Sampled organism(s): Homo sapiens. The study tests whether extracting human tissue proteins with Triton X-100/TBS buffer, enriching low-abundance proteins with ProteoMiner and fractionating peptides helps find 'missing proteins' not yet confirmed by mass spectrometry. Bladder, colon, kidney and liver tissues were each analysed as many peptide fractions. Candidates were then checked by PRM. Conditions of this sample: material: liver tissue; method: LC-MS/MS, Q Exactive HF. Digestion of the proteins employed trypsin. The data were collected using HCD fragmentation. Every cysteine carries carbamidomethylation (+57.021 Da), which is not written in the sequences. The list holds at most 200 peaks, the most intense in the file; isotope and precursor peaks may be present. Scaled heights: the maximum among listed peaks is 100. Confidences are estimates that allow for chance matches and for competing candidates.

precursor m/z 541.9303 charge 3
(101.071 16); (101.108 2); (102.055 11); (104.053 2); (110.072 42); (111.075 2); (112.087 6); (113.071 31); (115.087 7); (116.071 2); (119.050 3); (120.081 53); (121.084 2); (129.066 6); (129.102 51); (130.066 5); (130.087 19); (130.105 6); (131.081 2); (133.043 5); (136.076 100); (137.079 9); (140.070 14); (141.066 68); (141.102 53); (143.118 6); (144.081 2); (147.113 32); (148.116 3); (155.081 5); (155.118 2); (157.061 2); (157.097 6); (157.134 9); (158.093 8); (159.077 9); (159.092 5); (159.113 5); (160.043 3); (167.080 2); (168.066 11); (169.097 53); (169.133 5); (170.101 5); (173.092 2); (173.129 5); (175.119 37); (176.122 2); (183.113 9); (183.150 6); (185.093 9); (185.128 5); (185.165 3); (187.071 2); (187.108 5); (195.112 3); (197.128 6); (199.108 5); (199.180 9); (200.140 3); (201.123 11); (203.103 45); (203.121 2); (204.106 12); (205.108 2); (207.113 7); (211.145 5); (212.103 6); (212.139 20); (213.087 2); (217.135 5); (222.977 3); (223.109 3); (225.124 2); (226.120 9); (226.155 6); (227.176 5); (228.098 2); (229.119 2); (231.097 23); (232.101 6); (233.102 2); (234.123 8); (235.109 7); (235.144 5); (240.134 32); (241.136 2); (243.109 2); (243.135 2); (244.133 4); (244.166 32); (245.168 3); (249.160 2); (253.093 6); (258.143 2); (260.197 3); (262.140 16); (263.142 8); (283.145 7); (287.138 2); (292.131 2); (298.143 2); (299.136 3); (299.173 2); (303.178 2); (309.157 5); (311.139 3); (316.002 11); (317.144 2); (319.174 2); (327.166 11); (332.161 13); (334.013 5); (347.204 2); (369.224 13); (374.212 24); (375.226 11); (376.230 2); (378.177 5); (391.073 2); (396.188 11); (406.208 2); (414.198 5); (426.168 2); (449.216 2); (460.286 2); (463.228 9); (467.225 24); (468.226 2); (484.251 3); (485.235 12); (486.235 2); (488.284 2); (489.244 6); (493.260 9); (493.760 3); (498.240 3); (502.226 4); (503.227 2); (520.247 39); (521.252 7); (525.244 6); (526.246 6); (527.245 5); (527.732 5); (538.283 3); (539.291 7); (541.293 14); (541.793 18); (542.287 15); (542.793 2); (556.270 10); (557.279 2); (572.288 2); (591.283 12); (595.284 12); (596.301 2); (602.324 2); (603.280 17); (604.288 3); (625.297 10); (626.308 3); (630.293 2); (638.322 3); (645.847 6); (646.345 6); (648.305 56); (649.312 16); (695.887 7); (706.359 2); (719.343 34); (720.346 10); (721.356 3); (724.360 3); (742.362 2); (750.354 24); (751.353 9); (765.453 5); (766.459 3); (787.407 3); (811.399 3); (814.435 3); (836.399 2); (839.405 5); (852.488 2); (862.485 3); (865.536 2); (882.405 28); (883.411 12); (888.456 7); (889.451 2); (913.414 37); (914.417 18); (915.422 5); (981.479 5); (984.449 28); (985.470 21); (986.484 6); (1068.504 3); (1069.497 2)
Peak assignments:
112.087  immonium R-NH3
113.071  a1
136.076  immonium Y
137.079  immonium Y M+1
141.066  b1
158.093  y1-NH3
175.119  y1
176.122  y1 M+1
212.139  a2
223.109  y5-H2O++
240.134  b2
241.136  b2 M+1
243.109  int(GAGG)
258.143  int(ASV)
287.138  y7-H2O++
292.131  int(YAG)
299.173  a3
309.157  b3-H2O
317.144  int(SSAA)
319.174  y3
327.166  b3
396.188  b4-H2O
406.208  y4
414.198  b4
463.228  y5
467.225  b5-H2O
468.226  b5-H2O M+1
485.235  b5
486.235  b5 M+1
520.247  y6
521.252  y6 M+1
526.246  y12-NH3++
556.270  b6
591.283  y7
625.297  b7-H2O
630.293  y8-H2O
648.305  y8
649.312  y8 M+1
719.343  y9
720.346  y9 M+1
724.360  b8-H2O
882.405  y10
883.411  y10 M+1
981.479  y11
1068.504  y12
Best hit: [Carbamyl]-PVSSAASVYAGAGGSGSR (0.99)
Chemical formula: C66H106N22O26 | Share of listed intensity explained: 34% | Precursor neutral mass: 1622.769 Da | Stretches of unproven order: G16-S17